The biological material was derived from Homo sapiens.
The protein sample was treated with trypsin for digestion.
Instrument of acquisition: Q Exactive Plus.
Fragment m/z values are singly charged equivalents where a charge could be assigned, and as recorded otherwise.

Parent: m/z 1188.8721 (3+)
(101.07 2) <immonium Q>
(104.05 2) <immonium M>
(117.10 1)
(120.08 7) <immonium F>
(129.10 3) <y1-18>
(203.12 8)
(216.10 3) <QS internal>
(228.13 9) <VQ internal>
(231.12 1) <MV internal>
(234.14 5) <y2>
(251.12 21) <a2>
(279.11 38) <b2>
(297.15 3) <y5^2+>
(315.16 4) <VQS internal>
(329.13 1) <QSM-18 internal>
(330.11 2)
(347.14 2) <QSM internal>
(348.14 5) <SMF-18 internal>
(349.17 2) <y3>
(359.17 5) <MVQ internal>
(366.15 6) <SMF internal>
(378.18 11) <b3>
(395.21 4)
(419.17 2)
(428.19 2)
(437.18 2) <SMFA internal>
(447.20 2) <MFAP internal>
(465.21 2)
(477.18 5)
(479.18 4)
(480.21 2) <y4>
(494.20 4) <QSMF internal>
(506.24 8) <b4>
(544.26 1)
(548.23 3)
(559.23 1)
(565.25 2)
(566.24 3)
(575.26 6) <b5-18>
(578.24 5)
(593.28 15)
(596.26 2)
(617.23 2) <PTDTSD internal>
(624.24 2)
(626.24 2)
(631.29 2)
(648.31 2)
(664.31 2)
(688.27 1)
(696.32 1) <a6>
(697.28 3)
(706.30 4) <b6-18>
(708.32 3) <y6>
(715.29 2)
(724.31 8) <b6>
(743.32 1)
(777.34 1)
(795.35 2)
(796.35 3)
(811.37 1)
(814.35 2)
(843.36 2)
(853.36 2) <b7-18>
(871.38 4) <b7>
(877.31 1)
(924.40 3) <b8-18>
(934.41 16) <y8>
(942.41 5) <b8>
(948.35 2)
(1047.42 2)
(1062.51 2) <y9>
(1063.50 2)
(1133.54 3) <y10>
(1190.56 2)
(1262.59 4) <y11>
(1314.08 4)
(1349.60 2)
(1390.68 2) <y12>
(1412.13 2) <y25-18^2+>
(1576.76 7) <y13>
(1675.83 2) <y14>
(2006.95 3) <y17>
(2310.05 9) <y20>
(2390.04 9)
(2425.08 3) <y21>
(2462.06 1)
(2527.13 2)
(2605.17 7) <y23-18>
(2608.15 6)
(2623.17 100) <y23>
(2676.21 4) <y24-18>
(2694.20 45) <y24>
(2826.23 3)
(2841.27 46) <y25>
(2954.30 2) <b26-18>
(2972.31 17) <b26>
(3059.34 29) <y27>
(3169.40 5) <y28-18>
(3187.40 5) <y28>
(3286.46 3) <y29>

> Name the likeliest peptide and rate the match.
FMVQSMFAPTDTSDMEAVWKEAKPEDLMDSK (0.99)

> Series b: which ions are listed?
b2, b3, b4, b6, b7, b8 and b26.

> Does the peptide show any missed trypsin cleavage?
Cleavage did not occur after K20; the total is 1.

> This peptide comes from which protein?
Vesicle-associated membrane protein-associated protein B/C (VAPB, O95292), residues 88 to 118.

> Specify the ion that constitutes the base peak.
The m/z 2623.17 peak is y23, meaning the last 23 residues (PTDTSDMEAVWKEAKPEDLMDSK), charge 1+.